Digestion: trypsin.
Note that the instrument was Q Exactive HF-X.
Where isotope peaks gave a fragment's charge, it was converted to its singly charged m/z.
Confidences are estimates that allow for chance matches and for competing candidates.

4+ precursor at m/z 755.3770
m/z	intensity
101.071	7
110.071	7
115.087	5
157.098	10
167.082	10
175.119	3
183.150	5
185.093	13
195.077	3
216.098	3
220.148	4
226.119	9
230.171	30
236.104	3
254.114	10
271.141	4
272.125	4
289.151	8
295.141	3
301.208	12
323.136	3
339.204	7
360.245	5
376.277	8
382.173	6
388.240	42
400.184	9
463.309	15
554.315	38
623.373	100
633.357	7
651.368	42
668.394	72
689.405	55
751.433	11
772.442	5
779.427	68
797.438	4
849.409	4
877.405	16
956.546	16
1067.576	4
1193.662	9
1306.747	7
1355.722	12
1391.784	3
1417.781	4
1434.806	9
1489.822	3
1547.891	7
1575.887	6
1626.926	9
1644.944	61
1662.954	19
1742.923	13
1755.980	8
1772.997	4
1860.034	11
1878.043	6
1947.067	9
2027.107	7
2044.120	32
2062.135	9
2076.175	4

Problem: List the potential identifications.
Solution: [TMT6plex]-ASPS[Phospho]PQPSSQPLQIHRQT[Phospho]PESK[TMT6plex]
Reliability: high, 99%

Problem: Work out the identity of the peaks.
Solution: 376.277 [y1], 463.309 [y2], 689.405 [y4], 1742.923 [y12], 301.208 [b1], 388.240 [b2], 877.405 [b6], 772.442 [y5-H3PO4], 1193.662 [y8-H3PO4], 1306.747 [y9-H3PO4], 1434.806 [y10-H3PO4], 1547.891 [y11-H3PO4], 1644.944 [y12-H3PO4], 1772.997 [y13-H3PO4], 1860.034 [y14-H3PO4], 1947.067 [y15-H3PO4], 2044.120 [y16-H3PO4], 554.315 [b4-H3PO4], 651.368 [b5-H3PO4], 779.427 [b6-H3PO4], 360.245 [a2], 849.409 [a6], 157.098 [int SP-CO], 167.082 [int SP-H2O], 185.093 [int SP], 216.098 [int SQ], 226.119 [int PQ], 254.114 [int PSS-H2O], 272.125 [int PSS], 339.204 [int QPL], 400.184 [int QPSS], 101.071 [immonium Q], 110.071 [immonium H], 230.171 [cleaved tag]

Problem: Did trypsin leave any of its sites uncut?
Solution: missed=1; after R16.

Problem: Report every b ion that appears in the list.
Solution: b1, b2 and b6.

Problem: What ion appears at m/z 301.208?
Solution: The peak at m/z 301.208 is b1: the first residue (A), charge 1+.